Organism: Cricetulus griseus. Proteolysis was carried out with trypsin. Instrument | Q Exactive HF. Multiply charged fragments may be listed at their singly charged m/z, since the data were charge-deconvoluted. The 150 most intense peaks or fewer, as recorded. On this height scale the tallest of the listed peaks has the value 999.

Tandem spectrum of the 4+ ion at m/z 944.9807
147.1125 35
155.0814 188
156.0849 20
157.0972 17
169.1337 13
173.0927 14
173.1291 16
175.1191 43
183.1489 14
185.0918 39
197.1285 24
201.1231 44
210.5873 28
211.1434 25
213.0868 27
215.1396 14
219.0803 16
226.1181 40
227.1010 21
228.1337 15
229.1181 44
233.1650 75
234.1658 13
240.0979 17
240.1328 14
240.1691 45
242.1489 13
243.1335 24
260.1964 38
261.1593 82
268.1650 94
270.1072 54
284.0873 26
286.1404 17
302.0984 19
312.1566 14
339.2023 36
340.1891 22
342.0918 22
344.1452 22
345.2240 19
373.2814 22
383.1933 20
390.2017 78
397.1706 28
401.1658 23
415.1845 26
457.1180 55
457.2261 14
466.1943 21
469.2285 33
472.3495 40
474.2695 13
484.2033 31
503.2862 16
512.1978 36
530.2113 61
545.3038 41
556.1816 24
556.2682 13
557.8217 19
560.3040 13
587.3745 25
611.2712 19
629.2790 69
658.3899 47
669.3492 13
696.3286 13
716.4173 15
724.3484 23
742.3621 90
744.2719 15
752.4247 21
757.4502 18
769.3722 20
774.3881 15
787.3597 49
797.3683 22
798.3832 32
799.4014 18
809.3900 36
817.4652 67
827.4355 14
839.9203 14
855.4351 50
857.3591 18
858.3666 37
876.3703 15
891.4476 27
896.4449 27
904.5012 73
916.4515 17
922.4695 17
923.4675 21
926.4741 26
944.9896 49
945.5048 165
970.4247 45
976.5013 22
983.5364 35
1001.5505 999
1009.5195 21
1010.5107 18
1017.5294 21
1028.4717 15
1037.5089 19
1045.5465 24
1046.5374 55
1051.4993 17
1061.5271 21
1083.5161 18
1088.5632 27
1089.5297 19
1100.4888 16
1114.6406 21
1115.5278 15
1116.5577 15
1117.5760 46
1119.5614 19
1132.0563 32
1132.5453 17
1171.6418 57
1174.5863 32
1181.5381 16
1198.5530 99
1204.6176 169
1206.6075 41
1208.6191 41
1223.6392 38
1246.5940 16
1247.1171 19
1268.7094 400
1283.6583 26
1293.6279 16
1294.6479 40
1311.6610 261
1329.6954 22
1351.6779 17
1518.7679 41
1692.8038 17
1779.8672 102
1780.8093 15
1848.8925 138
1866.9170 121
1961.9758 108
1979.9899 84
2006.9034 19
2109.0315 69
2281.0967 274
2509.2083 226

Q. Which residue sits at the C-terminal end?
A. The residue is lysine (K).

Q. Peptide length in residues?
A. It has 34 residues.

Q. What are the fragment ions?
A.
| m/z | ion |
|---|---|
| 147.11 | y1+ +K |
| 260.20 | y2+ +L |
| 373.28 | y3+ +I |
| 472.35 | y4+ +V |
| 587.37 | y5+ +D |
| 716.42 | y6+ +E |
| 817.47 | y7+ +T |
| 904.50 | y8+ +S |
| 1001.55 | y9+ +P |
| 1114.64 | y10+ +L |
| 557.82 | y10++ |
| 1171.64 | y11+ +G |
| 1268.71 | y12+ +P |
| 261.16 | b2+ +FL |
| 390.20 | b3+ +E |
| 503.29 | b4+ +L |
| 560.30 | b5+ +G |
| 1061.53 | b9+ |
| 1174.59 | b10+ +L |
| 1311.66 | b11+ +H |
| 769.37 | b13++ +PE |
| 1779.87 | b15+ +LE |
| 1866.92 | b16+ +S |
| 1979.99 | b17+ +L |
| 2109.03 | b18+ +E |
| 1083.52 | b19++ +G |
| 2281.10 | b20+ +D |
| 2509.21 | b22+ +LD |
| 983.54 | y9-H2O+ |
| 1293.63 | b11-H2O+ |
| 1294.65 | b11-NH3+ |
| 1848.89 | b16-H2O+ |
| 1961.98 | b17-H2O+ |
| 1132.06 | b20-H2O++ |
| 1246.59 | b22-NH3++ |
| 233.17 | a2+ |
| 1283.66 | a11+ |
| 155.08 | PG internal |
| 157.10 | PS-CO internal |
| 173.13 | SL-CO internal |
| 183.15 | LP-CO internal |
| 185.09 | PS internal |
| 201.12 | SL internal |
| 211.14 | LP internal |
| 213.09 | DP internal |
| 215.14 | LE-CO internal |
| 227.10 | PE internal |
| 229.12 | DL internal |
| 243.13 | LE internal |
| 268.17 | PGL internal |
| 270.11 | DPG internal |
| 284.09 | EGD-H2O internal |
| 286.14 | GDL internal |
| 302.10 | EGD internal |
| 340.19 | PEL internal |
| 344.15 | DLD internal |
| 383.19 | LDPG internal |
| 401.17 | GDLD internal |
| 415.18 | LEGD internal |
| 457.23 | EDVI internal |
| 469.23 | PELE internal |
| 530.21 | PSTED internal |
| 629.28 | PSTEDV internal |
| 669.35 | PELESL internal |
| 156.08 | PG internal isotope |
| 234.17 | a2+ isotope |

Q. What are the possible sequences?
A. FLELGKEDELHPELESLEGDLDPGLPSTEDVILK
Est. probability: 0.99
Not ruled out: -

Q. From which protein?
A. ARF GTPase-activating protein GIT1 (I79_013368, G3HRA3), residues 663 to 696; it is shared, with other genes numbering 1.

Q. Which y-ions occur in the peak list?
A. y1, y2, y3, y4, y5, y6, y7, y8, y9, y10, y11 and y12.

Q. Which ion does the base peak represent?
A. m/z 1001.5505, ion y9+, the last 9 residues (PSTEDVILK), charge 1+.

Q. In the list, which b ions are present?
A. b2, b3, b4, b5, b9, b10, b11, b13, b15, b16, b17, b18, b19, b20 and b22.